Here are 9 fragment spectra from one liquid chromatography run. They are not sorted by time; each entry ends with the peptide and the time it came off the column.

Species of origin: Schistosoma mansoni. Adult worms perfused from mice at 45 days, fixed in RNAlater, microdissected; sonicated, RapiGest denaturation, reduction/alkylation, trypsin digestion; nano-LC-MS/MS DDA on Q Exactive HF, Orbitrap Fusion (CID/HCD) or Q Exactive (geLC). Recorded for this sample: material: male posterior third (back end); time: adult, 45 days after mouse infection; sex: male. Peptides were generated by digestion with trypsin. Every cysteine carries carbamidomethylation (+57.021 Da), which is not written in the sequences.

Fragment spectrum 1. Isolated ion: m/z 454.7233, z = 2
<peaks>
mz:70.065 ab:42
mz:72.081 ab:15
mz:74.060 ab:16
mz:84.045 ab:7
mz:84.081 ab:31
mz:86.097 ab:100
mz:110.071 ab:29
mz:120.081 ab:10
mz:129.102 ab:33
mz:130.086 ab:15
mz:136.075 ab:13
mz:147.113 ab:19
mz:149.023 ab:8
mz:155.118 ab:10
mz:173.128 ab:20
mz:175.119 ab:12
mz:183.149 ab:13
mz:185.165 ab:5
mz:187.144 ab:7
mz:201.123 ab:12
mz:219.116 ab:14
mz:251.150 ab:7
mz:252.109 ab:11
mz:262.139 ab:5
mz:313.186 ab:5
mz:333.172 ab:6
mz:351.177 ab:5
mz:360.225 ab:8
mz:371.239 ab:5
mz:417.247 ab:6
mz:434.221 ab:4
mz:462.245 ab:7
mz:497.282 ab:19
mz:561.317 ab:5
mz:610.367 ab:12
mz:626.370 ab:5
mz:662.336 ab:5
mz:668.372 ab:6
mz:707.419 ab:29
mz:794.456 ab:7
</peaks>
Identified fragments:
72.08  imm(V)
74.06  imm(T)
84.08  imm(K-NH3)
86.10  imm(L/I)
129.10  y(1)-H2O
130.09  y(1)-NH3
147.11  y(1)
219.12  a(2)
262.14  y(2)
333.17  y(3)
434.22  y(4)
662.34  y(6)
ID: M[Oxidation]VLDTADK
Reliability: almost certain
Probable co-eluting peptide: ISPLHNVK (2+), giving b(2) 201.12, y(3) 360.23, y(4) 497.28, y(5) 610.37, y(6) 707.42
Retention time: 18.3 min

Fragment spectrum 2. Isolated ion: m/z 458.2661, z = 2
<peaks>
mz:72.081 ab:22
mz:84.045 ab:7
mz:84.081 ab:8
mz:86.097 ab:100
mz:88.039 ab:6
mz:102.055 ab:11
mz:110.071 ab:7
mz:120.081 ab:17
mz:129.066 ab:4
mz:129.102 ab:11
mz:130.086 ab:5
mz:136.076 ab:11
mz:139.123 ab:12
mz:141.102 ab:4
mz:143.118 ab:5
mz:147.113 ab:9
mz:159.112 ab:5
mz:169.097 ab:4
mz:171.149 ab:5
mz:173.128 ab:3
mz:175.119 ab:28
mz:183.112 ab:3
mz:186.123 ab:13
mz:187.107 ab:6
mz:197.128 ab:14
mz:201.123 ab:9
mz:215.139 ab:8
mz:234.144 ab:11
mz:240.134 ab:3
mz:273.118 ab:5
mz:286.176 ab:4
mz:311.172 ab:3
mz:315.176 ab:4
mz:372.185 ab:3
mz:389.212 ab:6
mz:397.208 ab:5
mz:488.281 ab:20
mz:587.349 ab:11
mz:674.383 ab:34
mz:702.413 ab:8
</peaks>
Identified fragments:
72.08  imm(V)
86.10  imm(L/I)
88.04  imm(D)
129.07  b(2)
159.11  int(SV-CO)
169.10  int(SV-H2O)
173.13  int(IS-CO)
175.12  y(1)
183.11  int(IS-H2O)
187.11  int(SV)
201.12  int(IS)
273.12  y(2)-NH3
286.18  int(SVV)
311.17  b(4)-H2O
372.19  y(3)-NH3
389.21  y(3)
488.28  y(4)
587.35  y(5)
674.38  y(6)
ID: AGISVVVDR
Reliability: almost certain
Retention time: 51.4 min

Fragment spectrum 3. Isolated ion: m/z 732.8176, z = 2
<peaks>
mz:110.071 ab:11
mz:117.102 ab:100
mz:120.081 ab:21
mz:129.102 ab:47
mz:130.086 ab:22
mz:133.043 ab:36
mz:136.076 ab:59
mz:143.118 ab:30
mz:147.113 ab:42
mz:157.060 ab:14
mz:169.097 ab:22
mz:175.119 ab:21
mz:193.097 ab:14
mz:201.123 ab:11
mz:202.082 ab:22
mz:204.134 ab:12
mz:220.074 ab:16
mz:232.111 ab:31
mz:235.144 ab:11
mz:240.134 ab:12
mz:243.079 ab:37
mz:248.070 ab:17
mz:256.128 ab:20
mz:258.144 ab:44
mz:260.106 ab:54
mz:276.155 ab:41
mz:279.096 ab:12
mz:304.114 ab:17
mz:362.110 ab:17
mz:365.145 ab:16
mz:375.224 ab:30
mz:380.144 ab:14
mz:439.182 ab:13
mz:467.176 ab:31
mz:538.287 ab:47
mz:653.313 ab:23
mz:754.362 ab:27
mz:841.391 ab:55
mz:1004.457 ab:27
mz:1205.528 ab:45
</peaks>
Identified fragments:
129.10  y(1)-H2O
130.09  y(1)-NH3
133.04  imm(C(cam))
136.08  imm(Y)
147.11  y(1)
202.08  int(SN)
220.07  int(CS-CO)
232.11  a(2)
248.07  int(CS)
258.14  y(2)-H2O
260.11  b(2)
276.16  y(2)
279.10  int(DY)
304.11  int(STD)
362.11  int(CSN)
365.15  int(SNY)
375.22  y(3)
380.14  int(TDY)
467.18  int(YSTD)
538.29  y(4)
653.31  y(5)
754.36  y(6)
841.39  y(7)
1004.46  y(8)
1205.53  y(10)
ID: VCSNYSTDYVEK
Reliability: almost certain
Retention time: 45.6 min

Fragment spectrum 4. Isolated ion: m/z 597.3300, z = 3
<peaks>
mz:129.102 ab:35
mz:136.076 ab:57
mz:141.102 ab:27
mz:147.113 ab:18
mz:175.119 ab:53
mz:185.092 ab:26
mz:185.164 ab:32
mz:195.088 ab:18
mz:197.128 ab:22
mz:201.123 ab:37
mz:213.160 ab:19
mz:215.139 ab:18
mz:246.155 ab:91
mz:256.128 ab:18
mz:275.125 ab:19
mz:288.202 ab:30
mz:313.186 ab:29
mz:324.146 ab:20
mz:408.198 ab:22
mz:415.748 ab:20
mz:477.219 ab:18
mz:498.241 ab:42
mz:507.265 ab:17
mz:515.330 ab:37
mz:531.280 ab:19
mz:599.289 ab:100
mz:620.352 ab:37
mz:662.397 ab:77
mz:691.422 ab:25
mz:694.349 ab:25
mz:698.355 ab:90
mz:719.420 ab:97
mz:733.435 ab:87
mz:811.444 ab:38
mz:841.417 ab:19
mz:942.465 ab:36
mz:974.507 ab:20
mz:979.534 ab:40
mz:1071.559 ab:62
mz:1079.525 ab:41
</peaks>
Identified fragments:
136.08  imm(Y)
175.12  y(1)
185.16  a(2)
195.09  int(GH)
197.13  int(VP)
201.12  int(VT)
213.16  b(2)
246.16  y(2)
498.24  y(4)
599.29  y(5)
620.35  b(7)
691.42  a(8)
698.36  y(6)
719.42  b(8)
811.44  y(7)
974.51  y(8)
979.53  b(10)
1071.56  y(9)
ID: VLVGHGGVPYIVTHDAR
Reliability: almost certain
Retention time: 72.3 min

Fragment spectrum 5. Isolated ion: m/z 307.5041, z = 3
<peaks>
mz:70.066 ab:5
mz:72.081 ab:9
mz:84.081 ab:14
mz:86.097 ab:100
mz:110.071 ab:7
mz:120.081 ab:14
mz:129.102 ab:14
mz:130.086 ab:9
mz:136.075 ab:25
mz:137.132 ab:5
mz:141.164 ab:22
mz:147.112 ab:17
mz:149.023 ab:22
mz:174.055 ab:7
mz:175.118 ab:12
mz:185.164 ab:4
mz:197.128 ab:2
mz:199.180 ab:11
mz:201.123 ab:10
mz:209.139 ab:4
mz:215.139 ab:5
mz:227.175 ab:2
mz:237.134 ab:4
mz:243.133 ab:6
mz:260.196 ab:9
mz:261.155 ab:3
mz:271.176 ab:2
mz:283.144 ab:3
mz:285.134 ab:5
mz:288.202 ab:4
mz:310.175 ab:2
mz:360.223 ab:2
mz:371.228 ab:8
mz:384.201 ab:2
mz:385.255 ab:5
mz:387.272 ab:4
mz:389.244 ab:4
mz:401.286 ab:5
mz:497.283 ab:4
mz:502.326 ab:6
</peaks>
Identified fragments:
72.08  imm(V)
84.08  imm(K-NH3)
86.10  imm(L/I)
110.07  imm(H)
120.08  imm(F)
129.10  y(1)-H2O
130.09  y(1)-NH3
136.08  imm(Y)
147.11  y(1)
209.14  int(HV-CO)
237.13  int(HV)
261.16  y(2)
285.13  int(FH)
360.22  y(3)
384.20  int(FHV)
497.28  y(4)
ID: IYFHVNK
Reliability: highly likely
Not ruled out: HFYIVNK (less likely)
Retention time: 32.1 min

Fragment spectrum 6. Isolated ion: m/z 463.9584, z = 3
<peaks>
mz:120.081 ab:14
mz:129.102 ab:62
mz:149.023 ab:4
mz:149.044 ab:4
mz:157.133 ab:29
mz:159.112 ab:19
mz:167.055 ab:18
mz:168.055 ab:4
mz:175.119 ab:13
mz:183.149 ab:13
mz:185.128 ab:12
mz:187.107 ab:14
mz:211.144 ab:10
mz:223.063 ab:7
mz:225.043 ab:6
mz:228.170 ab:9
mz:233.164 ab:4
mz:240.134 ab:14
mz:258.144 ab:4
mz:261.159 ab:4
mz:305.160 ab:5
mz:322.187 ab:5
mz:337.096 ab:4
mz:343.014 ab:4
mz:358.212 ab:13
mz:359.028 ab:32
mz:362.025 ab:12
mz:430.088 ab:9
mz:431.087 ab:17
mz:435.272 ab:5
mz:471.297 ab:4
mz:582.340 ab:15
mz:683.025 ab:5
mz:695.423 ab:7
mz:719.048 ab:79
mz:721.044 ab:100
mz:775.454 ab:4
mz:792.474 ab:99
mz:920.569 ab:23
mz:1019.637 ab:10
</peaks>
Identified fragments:
120.08  imm(F)
157.13  a(2)
175.12  y(1)
185.13  b(2)
240.13  int(ASV-H2O)
258.14  int(ASV)
305.16  y(2)-NH3
322.19  y(2)
358.21  int(PIF)
435.27  y(3)
471.30  int(PIFI)
582.34  y(4)
695.42  y(5)
775.45  y(6)-NH3
792.47  y(6)
920.57  y(7)
1019.64  y(8)
ID: LASVVKPIFIFR
Reliability: almost certain
Retention time: 124.5 min

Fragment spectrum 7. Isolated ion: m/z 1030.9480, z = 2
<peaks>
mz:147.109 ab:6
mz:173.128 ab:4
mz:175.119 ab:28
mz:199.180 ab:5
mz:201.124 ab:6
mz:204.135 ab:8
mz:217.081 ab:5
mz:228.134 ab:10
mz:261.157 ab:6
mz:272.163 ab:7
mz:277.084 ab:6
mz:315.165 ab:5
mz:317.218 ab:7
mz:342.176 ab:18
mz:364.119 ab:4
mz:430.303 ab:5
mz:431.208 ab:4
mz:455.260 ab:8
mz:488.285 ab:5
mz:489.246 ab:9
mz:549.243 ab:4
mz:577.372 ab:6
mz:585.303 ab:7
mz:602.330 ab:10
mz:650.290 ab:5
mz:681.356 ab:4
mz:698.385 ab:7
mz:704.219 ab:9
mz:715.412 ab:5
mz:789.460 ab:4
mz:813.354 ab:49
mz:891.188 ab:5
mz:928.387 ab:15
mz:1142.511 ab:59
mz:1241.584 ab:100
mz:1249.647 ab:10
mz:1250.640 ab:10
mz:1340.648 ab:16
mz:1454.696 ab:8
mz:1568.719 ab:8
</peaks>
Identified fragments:
175.12  y(1)
217.08  b(2)
277.08  int(M[Oxidation]E)
364.12  b(3)
549.24  y(4)
650.29  y(5)
704.22  b(6)-NH3
813.35  y(6)
928.39  y(7)
1142.51  y(9)
1241.58  y(10)
1340.65  y(11)
1454.70  y(12)
1568.72  y(13)
ID: TDM[Oxidation]ENNVVITDYTQMDR
Reliability: almost certain
Retention time: 104.1 min

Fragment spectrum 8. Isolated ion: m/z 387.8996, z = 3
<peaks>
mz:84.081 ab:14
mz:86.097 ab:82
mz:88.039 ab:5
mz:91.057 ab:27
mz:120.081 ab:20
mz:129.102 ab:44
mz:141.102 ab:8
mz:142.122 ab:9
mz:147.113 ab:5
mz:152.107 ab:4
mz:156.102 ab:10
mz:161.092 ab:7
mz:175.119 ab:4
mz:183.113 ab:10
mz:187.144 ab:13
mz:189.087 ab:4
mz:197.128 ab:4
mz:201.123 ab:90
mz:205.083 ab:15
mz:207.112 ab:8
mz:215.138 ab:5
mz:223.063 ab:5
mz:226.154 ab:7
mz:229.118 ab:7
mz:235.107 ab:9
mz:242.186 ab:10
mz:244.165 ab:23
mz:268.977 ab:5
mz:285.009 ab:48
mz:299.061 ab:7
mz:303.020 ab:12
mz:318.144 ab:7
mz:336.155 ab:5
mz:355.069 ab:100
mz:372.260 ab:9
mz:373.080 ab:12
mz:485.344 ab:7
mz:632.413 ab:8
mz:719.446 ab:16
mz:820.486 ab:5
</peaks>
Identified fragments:
84.08  imm(K-NH3)
86.10  imm(L/I)
88.04  a(1)
120.08  imm(F)
129.10  y(1)-H2O
147.11  y(1)
161.09  int(TS-CO)
187.14  int(LT-CO)
189.09  int(TS)
197.13  int(LT-H2O)
201.12  a(2)
207.11  int(SF-CO)
215.14  int(LT)
226.15  y(2)-H2O
229.12  b(2)
235.11  int(SF)
242.19  int(LK)
244.17  y(2)
318.14  int(TSF-H2O)
336.16  int(TSF)
372.26  y(3)
485.34  y(4)
632.41  y(5)
719.45  y(6)
820.49  y(7)
ID: DLLTSFLKPK
Reliability: almost certain
Retention time: 128.0 min

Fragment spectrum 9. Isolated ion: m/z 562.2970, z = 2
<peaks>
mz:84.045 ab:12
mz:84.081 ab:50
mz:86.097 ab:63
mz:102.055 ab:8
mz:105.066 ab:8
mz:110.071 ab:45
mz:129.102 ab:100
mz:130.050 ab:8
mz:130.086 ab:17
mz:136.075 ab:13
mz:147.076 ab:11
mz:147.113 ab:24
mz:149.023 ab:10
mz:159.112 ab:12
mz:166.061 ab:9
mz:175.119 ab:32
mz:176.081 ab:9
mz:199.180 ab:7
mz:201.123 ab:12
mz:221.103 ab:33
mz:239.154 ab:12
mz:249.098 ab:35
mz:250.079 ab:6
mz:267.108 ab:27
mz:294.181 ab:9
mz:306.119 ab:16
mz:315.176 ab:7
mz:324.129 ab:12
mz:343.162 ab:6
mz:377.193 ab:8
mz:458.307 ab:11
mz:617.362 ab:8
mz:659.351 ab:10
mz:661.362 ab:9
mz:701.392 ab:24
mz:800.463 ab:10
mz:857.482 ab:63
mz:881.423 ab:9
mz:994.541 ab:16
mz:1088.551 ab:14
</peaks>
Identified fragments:
84.05  imm(E-H2O)
86.10  imm(L/I)
102.06  a(1)
110.07  imm(H)
175.12  y(1)
249.10  b(2)-H2O
267.11  b(2)
294.18  y(5)^2
306.12  b(3)-H2O
324.13  b(3)
343.16  int(VNE)
458.31  y(4)
701.39  y(6)
800.46  y(7)
857.48  y(8)
994.54  y(9)
ID: EHGVNEVLAR
Reliability: almost certain
Retention time: 29.3 min